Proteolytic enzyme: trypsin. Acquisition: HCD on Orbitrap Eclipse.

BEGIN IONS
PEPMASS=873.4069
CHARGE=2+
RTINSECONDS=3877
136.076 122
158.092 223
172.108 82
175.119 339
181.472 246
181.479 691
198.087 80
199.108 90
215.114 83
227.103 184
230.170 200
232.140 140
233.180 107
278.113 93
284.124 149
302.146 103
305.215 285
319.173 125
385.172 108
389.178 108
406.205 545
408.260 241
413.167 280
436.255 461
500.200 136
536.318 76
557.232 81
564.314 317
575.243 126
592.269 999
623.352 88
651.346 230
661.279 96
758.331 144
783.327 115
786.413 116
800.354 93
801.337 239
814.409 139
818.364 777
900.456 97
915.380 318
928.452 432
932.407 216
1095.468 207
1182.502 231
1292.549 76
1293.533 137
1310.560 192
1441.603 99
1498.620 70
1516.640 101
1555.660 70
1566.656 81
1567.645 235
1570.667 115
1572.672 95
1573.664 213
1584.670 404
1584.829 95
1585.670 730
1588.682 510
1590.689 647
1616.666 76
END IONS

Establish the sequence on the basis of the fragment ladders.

The uncharged mass of the precursor at m/z 873.4069 (2+) is 1744.799 Da.

From a start of water plus a proton (19.018), the y ions read from the C-terminal end:
y1 175.119: +156.101 = R
y2 232.140: +57.021 = G
y3 319.173: +87.033 = S
y4 406.205: +87.032 = S
y 592.269: +186.064 = a gap that may be W, or A + D, or E + G (this step gives no order)
y 818.364: +226.095 = a gap that may be E + P (this step gives no order)
y 932.407: +114.043 = N
y 1095.468: +163.061 = Y
y 1182.502: +87.034 = S
y 1310.560: +128.058 = Q
From the last y ion up to MH+: 435.25 = M with the terminal +304.21

In the b series, reading runs from the N-terminus and begins at a proton (1.007):
b1 436.255: +435.248 = M with the terminal +304.21
b2 564.314: +128.059 = Q
b3 651.346: +87.032 = S
b4 814.409: +163.063 = Y
b5 928.452: +114.043 = N

The steps fix [TMTpro]-MQSYN[226.095 Da][186.064 Da]SSGR, where a mass stands for residues that they leave open.

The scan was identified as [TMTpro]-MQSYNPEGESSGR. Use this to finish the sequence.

PE accounts for the 226.095 gap (calc. 226.095).
GE accounts for the 186.064 gap (calc. 186.064).
The peptide's calculated mass is 1744.801 Da.

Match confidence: near certain, 99%
Ions assigned: 136.08 = imm. Y, 158.09 = y1-NH3, 175.12 = y1, 199.11 = internal-PE-CO, 215.11 = y2-NH3, 227.10 = internal-PE, 232.14 = y2, 278.11 = internal-YN, 284.12 = internal-PEG, 302.15 = y3-NH3, 305.22 = intact tag, 319.17 = y3, 389.18 = y4-NH3, 406.21 = y4, 408.26 = a1, 413.17 = internal-PEGE, 436.26 = b1, 500.20 = internal-PEGES, 536.32 = a2, 564.31 = b2, 575.24 = y6-NH3, 592.27 = y6, 623.35 = a3, 651.35 = b3, 786.41 = a4, 800.35 = y8-H2O, 801.34 = y8-NH3, 814.41 = b4, 818.36 = y8, 900.46 = a5, 915.38 = y9-NH3, 928.45 = b5, 932.41 = y9, 1095.47 = y10, 1182.50 = y11, 1292.55 = y12-H2O, 1293.53 = y12-NH3, 1310.56 = y12